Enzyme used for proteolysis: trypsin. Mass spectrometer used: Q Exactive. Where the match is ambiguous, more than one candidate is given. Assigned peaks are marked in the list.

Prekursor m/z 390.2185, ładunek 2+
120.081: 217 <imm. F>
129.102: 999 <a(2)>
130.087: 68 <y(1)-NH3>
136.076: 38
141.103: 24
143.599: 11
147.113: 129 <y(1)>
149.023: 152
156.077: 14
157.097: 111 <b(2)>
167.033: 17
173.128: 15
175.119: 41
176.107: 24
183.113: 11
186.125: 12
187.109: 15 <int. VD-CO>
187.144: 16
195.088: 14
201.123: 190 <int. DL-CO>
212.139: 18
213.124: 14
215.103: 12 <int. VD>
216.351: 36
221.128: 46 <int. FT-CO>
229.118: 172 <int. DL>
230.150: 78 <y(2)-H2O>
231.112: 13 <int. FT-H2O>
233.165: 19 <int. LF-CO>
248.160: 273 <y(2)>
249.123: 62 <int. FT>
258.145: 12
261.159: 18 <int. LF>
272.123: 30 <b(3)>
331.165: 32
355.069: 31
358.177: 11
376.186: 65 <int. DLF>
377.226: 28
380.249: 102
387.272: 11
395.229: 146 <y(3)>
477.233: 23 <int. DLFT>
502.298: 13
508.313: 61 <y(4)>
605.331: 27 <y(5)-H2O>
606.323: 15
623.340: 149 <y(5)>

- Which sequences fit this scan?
  1. GVDLFTK	very strong

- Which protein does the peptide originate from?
  Translation initiation factor 5A-like N-terminal domain-containing protein (AA0117_g4988, A0A4Q4NIL3, Alternaria alternata), residues 555 to 561 (other genes whose proteins hold it: 2).